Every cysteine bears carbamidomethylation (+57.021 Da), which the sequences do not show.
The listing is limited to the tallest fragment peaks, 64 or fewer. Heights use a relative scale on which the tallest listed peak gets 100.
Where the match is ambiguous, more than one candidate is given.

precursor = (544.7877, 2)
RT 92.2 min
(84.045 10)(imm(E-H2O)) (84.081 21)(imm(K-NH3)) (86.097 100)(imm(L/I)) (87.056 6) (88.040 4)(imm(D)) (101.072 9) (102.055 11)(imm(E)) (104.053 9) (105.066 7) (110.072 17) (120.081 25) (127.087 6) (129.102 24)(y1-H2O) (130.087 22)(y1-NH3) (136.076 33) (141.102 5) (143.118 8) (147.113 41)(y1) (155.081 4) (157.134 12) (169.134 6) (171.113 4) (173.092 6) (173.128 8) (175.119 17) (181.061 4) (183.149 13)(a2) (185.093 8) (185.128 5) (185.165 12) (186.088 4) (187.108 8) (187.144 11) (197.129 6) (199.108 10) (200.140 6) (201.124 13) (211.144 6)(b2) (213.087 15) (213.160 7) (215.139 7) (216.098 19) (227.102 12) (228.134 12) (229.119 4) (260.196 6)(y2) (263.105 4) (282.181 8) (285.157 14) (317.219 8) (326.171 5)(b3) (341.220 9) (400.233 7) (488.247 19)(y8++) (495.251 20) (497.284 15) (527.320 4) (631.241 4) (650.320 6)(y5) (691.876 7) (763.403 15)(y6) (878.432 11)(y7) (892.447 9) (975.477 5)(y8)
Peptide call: LPDIECTLK (confidence 99%)
PTMs: only the fixed ones | Mass error: +2.3 ppm | From protein: Nucleolar complex protein 2 homolog (pro-2, O17580) | Residues whose order the peaks leave open: E5-T7

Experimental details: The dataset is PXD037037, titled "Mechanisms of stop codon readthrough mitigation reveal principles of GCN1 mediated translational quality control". The study covers Caenorhabditis elegans and Homo sapiens. Digestion: trypsin. Mass spectrometer Q Exactive HF, fragmentation HCD.